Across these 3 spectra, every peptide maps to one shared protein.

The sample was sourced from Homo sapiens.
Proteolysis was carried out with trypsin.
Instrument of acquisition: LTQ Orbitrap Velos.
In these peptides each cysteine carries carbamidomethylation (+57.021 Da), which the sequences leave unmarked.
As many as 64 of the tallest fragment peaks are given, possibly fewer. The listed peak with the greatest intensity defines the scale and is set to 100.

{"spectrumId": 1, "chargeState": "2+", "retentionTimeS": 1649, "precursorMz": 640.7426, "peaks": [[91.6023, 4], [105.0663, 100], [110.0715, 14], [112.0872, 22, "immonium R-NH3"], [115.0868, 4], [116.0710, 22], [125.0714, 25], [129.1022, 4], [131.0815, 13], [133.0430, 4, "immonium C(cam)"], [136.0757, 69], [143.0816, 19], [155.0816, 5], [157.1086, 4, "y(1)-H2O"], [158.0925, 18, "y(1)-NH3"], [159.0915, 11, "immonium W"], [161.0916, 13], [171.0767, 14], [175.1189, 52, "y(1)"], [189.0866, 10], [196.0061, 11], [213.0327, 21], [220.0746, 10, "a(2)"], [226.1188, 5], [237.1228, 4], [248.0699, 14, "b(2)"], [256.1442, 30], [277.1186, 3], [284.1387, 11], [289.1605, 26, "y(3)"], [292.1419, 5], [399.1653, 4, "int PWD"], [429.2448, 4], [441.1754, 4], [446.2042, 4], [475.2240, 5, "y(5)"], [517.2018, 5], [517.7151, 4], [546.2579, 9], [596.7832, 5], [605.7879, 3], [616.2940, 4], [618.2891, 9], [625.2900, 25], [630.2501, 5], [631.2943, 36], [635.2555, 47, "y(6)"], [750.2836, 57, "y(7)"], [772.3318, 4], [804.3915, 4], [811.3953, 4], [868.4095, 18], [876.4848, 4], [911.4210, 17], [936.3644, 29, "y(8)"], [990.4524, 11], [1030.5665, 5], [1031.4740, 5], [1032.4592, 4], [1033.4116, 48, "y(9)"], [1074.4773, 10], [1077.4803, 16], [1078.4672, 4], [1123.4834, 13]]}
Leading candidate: SCPWDCGEGGR (confidence 0.99)

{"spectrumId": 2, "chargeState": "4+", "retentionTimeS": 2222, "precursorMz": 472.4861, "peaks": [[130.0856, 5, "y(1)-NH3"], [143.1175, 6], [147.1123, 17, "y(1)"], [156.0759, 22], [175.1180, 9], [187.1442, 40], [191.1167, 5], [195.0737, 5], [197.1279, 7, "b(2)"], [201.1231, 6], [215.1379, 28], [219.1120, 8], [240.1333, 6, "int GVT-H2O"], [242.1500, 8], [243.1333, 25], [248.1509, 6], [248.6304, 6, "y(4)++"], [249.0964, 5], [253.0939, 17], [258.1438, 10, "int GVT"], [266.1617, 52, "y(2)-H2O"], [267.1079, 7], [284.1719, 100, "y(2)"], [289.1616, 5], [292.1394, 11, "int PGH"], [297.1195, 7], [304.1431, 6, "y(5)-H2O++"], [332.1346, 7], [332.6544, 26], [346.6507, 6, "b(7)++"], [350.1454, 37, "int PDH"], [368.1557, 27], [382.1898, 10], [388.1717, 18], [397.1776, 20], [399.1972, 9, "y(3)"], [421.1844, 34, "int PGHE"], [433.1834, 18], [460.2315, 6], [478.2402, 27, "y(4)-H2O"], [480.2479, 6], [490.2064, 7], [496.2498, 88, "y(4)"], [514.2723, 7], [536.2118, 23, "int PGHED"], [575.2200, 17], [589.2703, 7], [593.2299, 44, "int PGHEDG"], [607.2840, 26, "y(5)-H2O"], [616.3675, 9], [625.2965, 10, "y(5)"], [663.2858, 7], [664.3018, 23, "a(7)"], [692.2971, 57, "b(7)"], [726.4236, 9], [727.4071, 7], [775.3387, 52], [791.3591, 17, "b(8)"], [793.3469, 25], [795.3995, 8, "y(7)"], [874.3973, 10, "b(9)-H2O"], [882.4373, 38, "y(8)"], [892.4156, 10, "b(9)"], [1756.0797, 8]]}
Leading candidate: VPGHEDGVTISGLEPDHK (confidence 0.99)

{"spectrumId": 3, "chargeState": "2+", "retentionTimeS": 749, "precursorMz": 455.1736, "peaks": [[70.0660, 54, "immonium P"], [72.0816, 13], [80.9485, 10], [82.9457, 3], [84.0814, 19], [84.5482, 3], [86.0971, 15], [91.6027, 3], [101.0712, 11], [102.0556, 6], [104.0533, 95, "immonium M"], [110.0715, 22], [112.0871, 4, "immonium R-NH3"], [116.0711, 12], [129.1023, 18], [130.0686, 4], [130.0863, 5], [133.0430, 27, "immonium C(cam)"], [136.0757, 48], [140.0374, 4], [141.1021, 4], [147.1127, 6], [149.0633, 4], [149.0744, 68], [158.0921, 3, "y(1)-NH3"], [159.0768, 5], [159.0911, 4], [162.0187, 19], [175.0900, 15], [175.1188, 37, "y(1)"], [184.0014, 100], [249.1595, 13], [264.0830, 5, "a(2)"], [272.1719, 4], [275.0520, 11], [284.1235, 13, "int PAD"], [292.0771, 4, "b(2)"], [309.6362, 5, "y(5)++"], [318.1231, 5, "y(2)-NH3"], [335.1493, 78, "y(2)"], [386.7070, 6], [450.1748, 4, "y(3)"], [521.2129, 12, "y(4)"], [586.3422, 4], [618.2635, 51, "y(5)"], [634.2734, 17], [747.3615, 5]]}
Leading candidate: MCPADCR (confidence 0.99)

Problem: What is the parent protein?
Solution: Tenascin-X (TNXB, P22105).